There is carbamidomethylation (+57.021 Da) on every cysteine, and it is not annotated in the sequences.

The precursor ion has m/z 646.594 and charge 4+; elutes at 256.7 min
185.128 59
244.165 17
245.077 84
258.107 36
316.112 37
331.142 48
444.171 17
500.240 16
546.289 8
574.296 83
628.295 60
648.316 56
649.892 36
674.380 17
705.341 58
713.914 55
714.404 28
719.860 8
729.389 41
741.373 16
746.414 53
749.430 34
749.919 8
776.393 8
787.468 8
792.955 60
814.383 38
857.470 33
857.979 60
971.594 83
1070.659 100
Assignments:
- 185.13: b2
- 245.08: int. DE
- 258.11: int. EQ
- 316.11: int. DEA
- 444.17: int. DEAQ
- 500.24: b5
- 546.29: y5
- 628.30: b6
- 674.38: y6
- 713.91: y13^2
- 741.37: b7
- 749.43: y14^2
- 787.47: y7
- 792.96: y15^2
- 857.47: y16^2
- 857.98: y16^2+i
- 971.59: y9
- 1070.66: y10
Putative peptide: AIDEAQLEESAEQVVALIKAEQAK
Estimated probability: 99%
Runners-up: nothing close
PTMs: none
Chemical formula: C111H187N29O41
Monoisotopic mass: 2582.3439 Da
Explained intensity: 62%
Bonds covered: 13 of 23
From protein: Carboxylesterase 2 (estB, Q88NB6)
Protein positions: 78-101
Neutral mass: 2582.347 Da
Order not shown by the fragments: A1-I2, D3-A5, E12-V14, A16-L17, A20-K24

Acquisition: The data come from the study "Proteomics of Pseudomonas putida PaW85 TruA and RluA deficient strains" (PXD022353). Sampled organism(s): Pseudomonas putida KT2440. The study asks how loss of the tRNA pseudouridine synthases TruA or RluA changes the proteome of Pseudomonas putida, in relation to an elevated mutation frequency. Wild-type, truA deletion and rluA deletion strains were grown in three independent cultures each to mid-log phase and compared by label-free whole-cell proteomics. Experimental condition: strain: PaW85 (KT2440 isogenic); material: whole cells; genotype: truA deletion; medium: M9 glucose + casamino acids; time: mid-log phase. Proteins were subjected to digestion with trypsin. The instrument in this experiment was LTQ Orbitrap XL.